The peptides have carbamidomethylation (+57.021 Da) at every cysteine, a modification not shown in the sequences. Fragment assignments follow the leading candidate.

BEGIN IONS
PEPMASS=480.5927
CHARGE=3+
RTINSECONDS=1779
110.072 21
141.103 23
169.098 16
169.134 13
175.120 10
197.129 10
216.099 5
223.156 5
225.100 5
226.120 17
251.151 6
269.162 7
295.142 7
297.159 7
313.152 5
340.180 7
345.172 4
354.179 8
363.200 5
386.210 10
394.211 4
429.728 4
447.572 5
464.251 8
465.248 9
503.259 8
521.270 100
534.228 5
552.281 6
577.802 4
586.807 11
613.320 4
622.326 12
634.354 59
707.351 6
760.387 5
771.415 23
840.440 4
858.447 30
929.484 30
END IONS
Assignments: [(175.120, "y1"), (363.200, "y3"), (464.251, "y4"), (521.270, "y5"), (634.354, "y6"), (771.415, "y7"), (386.210, "y7++"), (858.447, "y8"), (429.728, "y8++"), (929.484, "y9"), (465.248, "y9++"), (586.807, "y12++"), (622.326, "y13++"), (447.572, "y14+++"), (197.129, "b2"), (503.259, "y5-H2O"), (840.440, "y8-H2O"), (577.802, "y12-H2O++"), (613.320, "y13-H2O++"), (394.211, "b5-H2O"), (169.134, "a2"), (141.103, "internal PA-CO"), (169.098, "internal PA"), (216.099, "internal AGS"), (223.156, "internal HL-CO"), (225.100, "internal SH"), (226.120, "internal PAG"), (251.151, "internal HL"), (313.152, "internal PAGS"), (110.072, "Imm-H")]
Candidate peptides:
  VPAGSVASHLGTTSR (very high)
Modified residues: none | Molecular formula: C60H102N20O21 | Share of listed intensity explained: 88% | From protein: Tumor necrosis factor ligand superfamily member 8 (TNFSF8, P32971) | Protein positions: 22-36 | Protein's organism: Homo sapiens | Observed mass: 1438.756 Da | Residues the ladder does not order: G4-V6, T13-S14

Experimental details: Species of origin: Homo sapiens. Which fragmentation method? HCD.